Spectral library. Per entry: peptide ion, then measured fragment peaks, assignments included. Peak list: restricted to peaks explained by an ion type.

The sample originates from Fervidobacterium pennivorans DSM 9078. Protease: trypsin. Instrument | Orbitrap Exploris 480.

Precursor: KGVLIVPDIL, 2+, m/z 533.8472
132.102	999	y1
245.186	285	y2
268.166	71	b3-NH3
398.277	102	b4
457.268	47	y4
483.367	50	a5
511.362	182	b5
582.433	90	a6
610.430	314	b6
822.509	517	b8
935.591	89	b9
Estimated confidence: high, 99%

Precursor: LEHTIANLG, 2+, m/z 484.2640
189.123	681	y2
215.139	145	a2
286.141	92	y3-NH3
380.193	336	b3
453.247	98	a4
463.230	349	b4-H2O
481.240	573	b4
566.328	168	a5
576.313	426	b5-H2O
594.323	436	b5
647.348	228	b6-H2O
665.362	733	b6
751.410	141	a7
761.395	314	b7-H2O
779.404	999	b7
Estimated confidence: high, 99%

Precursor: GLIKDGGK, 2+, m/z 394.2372
129.102	999	y1-H2O
130.086	131	y1-NH3
143.118	856	a2
147.113	229	y1
171.113	152	b2
186.124	39	y2-H2O
187.107	119	y2-NH3
204.134	39	y2
242.185	69	IK internal
244.129	35	y3-NH3
261.156	318	y3
309.185	128	y6^2
357.217	24	y7-NH3^2
358.171	82	y4-H2O
365.727	45	y7^2
376.183	351	y4
486.268	96	y5-H2O
504.277	500	y5
527.317	54	b5
600.331	37	y6-NH3
617.359	501	y6
Estimated confidence: high, 99%